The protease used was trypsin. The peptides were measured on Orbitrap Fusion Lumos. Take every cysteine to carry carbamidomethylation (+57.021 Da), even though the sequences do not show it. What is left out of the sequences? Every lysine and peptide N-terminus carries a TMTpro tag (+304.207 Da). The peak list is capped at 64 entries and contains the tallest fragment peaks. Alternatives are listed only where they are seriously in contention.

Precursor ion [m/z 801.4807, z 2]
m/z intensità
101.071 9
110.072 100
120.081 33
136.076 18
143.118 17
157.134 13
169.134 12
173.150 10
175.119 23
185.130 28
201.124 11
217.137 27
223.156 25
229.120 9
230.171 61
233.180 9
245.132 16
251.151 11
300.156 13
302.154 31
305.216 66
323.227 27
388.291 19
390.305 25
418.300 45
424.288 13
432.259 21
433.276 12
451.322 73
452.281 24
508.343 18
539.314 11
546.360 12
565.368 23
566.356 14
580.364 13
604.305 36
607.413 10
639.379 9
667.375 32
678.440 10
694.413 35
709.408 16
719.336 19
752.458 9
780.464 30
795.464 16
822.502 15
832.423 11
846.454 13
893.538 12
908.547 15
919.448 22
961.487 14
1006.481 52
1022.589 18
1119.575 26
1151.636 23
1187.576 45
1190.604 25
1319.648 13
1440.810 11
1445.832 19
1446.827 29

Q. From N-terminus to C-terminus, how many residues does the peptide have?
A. Residue count: 8.

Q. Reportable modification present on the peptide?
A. None.

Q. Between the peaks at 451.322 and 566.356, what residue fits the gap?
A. Spacing 115.034 -> aspartate (D), residue mass 115.027.

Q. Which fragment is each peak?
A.
y1	451.322
intact tag	305.216
b1	418.300
b3	694.413
imm F	120.081
a1	390.305
b2	565.368
b7	1151.636
b4	795.464
b5	908.547
y2	566.356
imm Q	101.071

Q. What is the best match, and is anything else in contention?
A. IFETLQDK
Probability correct: 95%
Probable second peptide in the scan: FSQLLEEK (2+, m/z 801.47): y2 580.364, b3 667.375, y3 709.408, b4 780.464, b6 1022.589